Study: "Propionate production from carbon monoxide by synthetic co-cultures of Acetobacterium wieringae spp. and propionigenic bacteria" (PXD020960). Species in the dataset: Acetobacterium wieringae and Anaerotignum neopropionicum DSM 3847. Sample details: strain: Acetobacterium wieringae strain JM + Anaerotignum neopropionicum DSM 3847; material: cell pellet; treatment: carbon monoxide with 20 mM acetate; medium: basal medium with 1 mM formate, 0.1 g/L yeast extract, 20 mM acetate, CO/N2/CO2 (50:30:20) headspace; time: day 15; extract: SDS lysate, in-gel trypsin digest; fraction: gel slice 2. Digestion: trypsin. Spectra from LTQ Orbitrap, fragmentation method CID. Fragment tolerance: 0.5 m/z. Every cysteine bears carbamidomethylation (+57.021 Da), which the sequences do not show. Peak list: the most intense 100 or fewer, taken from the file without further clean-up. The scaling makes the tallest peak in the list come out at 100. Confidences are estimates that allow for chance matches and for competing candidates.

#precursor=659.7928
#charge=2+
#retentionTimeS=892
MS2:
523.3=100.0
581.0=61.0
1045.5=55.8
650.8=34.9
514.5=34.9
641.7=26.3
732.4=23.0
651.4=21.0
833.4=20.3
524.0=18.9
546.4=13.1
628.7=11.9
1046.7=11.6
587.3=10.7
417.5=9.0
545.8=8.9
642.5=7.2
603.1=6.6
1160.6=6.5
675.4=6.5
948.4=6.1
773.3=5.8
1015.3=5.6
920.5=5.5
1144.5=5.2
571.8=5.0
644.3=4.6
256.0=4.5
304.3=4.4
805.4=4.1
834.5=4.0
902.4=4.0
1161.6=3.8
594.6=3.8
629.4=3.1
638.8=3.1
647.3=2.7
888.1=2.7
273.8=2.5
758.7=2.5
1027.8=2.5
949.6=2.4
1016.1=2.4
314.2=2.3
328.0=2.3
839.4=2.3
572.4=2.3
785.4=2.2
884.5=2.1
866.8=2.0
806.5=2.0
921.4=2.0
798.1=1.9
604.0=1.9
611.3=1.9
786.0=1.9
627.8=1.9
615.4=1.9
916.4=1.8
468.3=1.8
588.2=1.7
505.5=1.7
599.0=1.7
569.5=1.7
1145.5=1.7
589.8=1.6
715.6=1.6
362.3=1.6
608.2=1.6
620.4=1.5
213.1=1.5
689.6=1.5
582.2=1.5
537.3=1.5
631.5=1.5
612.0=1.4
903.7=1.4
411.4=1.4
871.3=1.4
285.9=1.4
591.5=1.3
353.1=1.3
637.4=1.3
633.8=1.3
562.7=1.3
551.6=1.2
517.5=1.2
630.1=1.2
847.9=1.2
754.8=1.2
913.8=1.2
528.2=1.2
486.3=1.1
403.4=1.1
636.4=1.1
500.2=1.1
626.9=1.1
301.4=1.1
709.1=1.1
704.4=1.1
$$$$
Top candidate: GTDPDTGEEIER
Match probability: 0.99
Monoisotopic mass: 1317.5685 Da
Matched intensity: 66%
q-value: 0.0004
Protein: Elongation factor G (fusA_2, A0A136WDM1)
Position in protein: 290-301
Peak assignments:
| m/z | ion |
|---|---|
| 523.3 | y9++ |
| 581.0 | y10++ |
| 1045.5 | y9 |
| 650.8 | parent-H2O++ |
| 514.5 | y9-H2O++ |
| 732.4 | y6 |
| 833.4 | y7 |
| 546.4 | y4 |
| 1046.7 | y9 isotope |
| 587.3 | b6 |
| 417.5 | y7++ |
| 1160.6 | y10 |
| 675.4 | y5 |
| 948.4 | y8 |
| 773.3 | b8 |
| 1015.3 | b10 |
| 1144.5 | b11 |
| 644.3 | b7 |
| 256.0 | b3-H2O |
| 304.3 | y2 |
| 834.5 | y7 isotope |
| 902.4 | b9 |
| 1161.6 | y10 isotope |
| 949.6 | y8 isotope |
| 884.5 | b9-H2O |
| 588.2 | b6 isotope |
| 1145.5 | b11 isotope |